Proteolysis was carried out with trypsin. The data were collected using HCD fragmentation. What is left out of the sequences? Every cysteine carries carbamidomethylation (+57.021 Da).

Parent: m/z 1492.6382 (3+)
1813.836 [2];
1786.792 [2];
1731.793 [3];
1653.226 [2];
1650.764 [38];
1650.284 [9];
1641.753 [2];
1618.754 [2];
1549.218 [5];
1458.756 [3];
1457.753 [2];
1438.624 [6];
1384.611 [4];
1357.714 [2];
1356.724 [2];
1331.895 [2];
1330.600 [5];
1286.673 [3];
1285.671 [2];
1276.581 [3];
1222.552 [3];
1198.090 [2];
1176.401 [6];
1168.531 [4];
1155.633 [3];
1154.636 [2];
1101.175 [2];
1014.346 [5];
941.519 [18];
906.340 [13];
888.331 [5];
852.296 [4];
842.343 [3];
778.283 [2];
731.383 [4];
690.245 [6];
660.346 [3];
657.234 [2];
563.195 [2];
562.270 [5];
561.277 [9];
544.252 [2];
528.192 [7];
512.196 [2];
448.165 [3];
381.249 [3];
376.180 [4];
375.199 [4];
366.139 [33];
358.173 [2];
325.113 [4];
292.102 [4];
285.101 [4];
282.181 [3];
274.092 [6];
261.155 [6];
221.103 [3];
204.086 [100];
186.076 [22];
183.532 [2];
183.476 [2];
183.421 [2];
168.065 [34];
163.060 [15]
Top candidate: no reliable match
Precursor neutral mass: 4474.893 Da